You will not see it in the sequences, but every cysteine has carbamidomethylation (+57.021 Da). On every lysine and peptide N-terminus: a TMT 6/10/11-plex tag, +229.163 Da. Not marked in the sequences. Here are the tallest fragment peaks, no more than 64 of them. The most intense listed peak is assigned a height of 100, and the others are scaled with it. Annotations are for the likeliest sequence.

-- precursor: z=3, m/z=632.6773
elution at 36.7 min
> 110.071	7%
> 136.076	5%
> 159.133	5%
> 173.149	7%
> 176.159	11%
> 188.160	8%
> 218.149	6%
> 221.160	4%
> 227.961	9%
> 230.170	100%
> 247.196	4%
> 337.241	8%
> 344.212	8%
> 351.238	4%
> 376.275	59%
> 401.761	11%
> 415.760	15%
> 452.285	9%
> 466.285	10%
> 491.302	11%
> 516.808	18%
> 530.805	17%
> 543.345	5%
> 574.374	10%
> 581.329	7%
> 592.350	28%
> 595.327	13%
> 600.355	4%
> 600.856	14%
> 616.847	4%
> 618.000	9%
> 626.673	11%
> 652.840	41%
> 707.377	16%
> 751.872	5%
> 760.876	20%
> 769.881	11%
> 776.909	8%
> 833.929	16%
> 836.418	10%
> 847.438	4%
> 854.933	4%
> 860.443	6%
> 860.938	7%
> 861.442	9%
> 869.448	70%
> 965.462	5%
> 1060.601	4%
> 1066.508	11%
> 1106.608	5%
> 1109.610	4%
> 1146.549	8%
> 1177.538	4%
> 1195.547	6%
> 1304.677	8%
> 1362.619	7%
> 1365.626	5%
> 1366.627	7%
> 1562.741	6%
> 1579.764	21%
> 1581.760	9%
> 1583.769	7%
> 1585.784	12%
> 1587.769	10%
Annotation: {"376.275": "y1 +K", "491.302": "y2 +D", "592.350": "y3 +T", "707.377": "y4 +D", "836.418": "y5 +E", "965.462": "y6 +E", "1066.508": "y7 +T", "1195.547": "y8 +E", "776.909": "y9++ +K", "344.212": "b1 +N", "351.238": "b2++ +K", "415.760": "b3++ +E", "466.285": "b4++ +T", "1060.601": "b5 +E", "530.805": "b5++", "595.327": "b6++ +E", "1304.677": "b7 +D", "652.840": "b7++", "760.876": "b9++ +TD", "1177.538": "y8-H2O", "751.872": "b9-H2O++", "626.673": "prec-H2O+++", "230.170": "tag ion"}
Possible peptides: {"NKETEEDTDK": "very strong, 99%"}
Theoretical neutral mass: 1895.0092 Da
Share of listed intensity explained: 52%
Backbone bonds with an ion: 9 of 9
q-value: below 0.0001

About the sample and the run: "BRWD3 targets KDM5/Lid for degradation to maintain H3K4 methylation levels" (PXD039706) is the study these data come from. The sample was taken from Drosophila melanogaster. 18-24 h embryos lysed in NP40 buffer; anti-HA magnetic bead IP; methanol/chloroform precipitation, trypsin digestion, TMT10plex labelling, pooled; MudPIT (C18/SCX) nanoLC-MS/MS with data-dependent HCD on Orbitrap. The enzyme used for digestion was trypsin. The peptide ions were fragmented by HCD; the mass spectrometer was Orbitrap Fusion.